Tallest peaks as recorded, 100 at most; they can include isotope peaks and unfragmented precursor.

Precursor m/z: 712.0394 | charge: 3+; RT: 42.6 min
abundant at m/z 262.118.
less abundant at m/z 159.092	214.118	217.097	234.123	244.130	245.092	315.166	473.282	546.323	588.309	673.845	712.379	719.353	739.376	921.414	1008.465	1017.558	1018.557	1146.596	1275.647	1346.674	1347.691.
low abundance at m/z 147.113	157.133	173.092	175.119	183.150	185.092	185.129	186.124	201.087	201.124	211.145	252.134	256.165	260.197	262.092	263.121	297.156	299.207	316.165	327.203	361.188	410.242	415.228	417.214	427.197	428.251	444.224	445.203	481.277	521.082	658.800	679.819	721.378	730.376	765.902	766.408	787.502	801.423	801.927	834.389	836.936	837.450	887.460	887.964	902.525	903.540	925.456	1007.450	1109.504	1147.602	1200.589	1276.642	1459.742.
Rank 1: FNVTAAALAEEN[Deamidated]DLKSGAAIK - near certain, 99%
Molecular formula: C93H152N24O33
Monoisotopic mass: 2133.0954 Da
Bond coverage: 15 of 20
Neutral mass: 2133.096 Da
Fragment annotation: 147.113: y1; 157.133: internal AL-CO; 173.092: internal TA; 185.129: internal AL; 186.124: internal NV-CO; 201.087: internal AE; 201.124: internal VT; 214.118: internal NV; 234.123: a2; 244.130: internal TAA; 245.092: b2-NH3; 256.165: internal AAL; 260.197: y2; 262.118: b2; 263.121: b2 13C; 297.156: internal NVT-H2O; 315.166: internal NVT; 327.203: internal AAAL; 361.188: b3; 444.224: b4-H2O; 445.203: b4-NH3; 546.323: y6; 673.845: y13++; 721.378: y14-H2O++; 730.376: y14++; 765.902: y15++; 766.408: y15++ 13C; 787.502: y8; 801.423: y16++; 801.927: y16++ 13C; 836.936: y17++; 887.460: y18++; 887.964: y18++ 13C; 902.525: y9; 1017.558: y10; 1018.557: y10 13C; 1146.596: y11; 1147.602: y11 13C; 1275.647: y12; 1276.642: y12 13C; 1346.674: y13; 1459.742: y14

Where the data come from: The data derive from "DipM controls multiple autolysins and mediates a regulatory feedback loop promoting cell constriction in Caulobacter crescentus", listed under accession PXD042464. Biological source: Caulobacter vibrioides. The sample: strain: NA1000 derivative; material: cells; extract: anti-FLAG co-immunoprecipitation after formaldehyde crosslinking. The proteins were cleaved with trypsin. The measurements used Q Exactive Plus as the mass spectrometer and HCD for fragmentation.